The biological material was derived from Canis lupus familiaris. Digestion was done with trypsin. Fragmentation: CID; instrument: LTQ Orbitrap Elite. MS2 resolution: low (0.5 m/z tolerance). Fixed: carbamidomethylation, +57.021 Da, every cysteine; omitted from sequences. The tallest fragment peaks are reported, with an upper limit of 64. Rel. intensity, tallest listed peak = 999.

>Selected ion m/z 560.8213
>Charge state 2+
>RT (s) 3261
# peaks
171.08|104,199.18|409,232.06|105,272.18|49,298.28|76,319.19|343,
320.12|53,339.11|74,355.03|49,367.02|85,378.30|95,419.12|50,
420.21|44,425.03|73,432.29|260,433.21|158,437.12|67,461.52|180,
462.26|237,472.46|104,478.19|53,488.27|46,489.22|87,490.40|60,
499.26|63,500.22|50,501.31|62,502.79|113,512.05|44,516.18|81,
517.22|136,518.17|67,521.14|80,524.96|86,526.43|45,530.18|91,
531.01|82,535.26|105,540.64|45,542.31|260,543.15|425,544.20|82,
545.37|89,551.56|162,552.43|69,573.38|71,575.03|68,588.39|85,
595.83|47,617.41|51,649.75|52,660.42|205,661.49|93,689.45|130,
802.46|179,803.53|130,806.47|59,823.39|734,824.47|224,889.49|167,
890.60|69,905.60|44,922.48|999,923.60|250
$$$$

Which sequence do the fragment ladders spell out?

At charge 2+, a precursor m/z of 560.8213 gives a neutral mass of 1119.628 Da.

Stepping through the y ions from the C-terminus, beginning from water plus a proton (19.018):
y2 232.06: +213.04 = tentatively G + R, or N + V, order unknown
y3 319.19: +87.13 = S
y4 432.29: +113.10 = L/I
y5 545.37: +113.08 = L/I
y6 660.42: +115.05 = D
y7 823.39: +162.97 = Y
y8 922.48: +99.09 = V
Between the last y ion and the whole peptide (MH+): 198.16 = tentatively P + T, or V + V, order unknown

With a proton (1.007) as the starting point, the b ladder from the N-terminus reads:
b2 199.18: +198.17 = tentatively P + T, or V + V, order unknown
b3 298.28: +99.10 = V
b 689.45: +391.17 = a gap (residues unknown)
b 802.46: +113.01 = L/I
b 889.49: +87.03 = S
Going from the last b ion to the whole peptide (MH+ minus water): 213.13 = tentatively G + R, or N + V, order unknown

That gives <gap 198.17>VYDLLS<gap 213.04>; these steps do not settle the rest. I and L are not distinguished.

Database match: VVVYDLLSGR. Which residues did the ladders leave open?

Gap 198.17 -> VV (198.137)
Gap 213.04 -> GR (213.123)
Calculated mass 1119.629 Da; observed 1119.628 Da.

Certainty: 0.99
Assignments:
171.08,a2
199.18,b2
232.06,y2
298.28,b3
319.19,y3
432.29,y4
545.37,y5
660.42,y6
661.49,y6 13C
689.45,b6
802.46,b7
806.47,y7-NH3
823.39,y7
824.47,y7 13C
889.49,b8
890.60,b8 13C
922.48,y8
923.60,y8 13C